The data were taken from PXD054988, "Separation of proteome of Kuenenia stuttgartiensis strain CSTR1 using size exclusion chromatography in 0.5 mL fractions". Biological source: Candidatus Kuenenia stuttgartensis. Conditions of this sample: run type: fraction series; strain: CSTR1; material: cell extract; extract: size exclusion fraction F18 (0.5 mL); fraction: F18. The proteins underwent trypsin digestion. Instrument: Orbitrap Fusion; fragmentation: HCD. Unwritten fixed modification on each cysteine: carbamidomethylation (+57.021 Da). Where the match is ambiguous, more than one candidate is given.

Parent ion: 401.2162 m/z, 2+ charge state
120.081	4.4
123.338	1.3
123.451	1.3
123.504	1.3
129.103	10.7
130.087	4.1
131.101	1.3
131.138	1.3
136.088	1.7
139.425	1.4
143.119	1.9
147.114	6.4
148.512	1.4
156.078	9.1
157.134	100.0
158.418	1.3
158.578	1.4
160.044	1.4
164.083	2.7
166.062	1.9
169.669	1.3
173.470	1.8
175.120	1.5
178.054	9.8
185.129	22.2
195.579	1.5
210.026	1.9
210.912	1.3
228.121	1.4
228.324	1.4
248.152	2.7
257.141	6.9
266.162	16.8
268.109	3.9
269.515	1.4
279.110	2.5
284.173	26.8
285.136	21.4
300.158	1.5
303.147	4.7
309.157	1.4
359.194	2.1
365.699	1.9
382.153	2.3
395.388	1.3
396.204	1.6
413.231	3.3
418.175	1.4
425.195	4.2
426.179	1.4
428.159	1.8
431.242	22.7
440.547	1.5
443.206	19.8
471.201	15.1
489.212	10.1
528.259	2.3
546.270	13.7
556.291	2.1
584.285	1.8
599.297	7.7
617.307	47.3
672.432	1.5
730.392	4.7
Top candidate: ALADFHK (prob. 0.99)
PTMs: none; Elemental formula: C37H56N10O10; Monoisotopic mass: 800.4181 Da; Precursor mass error: -0.3 ppm; Explained intensity: 74%; Bond coverage: 6 of 6; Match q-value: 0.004; Source protein: 4Fe-4S ferredoxin (KsCSTR_40350, Q1Q7P0); Position in protein: 62-68; Precursor neutral mass: 800.418 Da; Peptide ends: one end was not made by the enzyme; Order not shown by the fragments: none
Assigned peaks: 147.11 y1 | 284.17 y2 | 431.24 y3 | 546.27 y4 | 617.31 y5 | 309.16 y5++ | 730.39 y6 | 365.70 y6++ | 185.13 b2 | 129.10 y1-H2O | 130.09 y1-NH3 | 266.16 y2-H2O | 413.23 y3-H2O | 528.26 y4-H2O | 599.30 y5-H2O | 157.13 a2 | 257.14 internal-FH-CO | 285.14 internal-FH | 300.16 internal-LAD | 471.20 internal-ADFH | 120.08 immonium F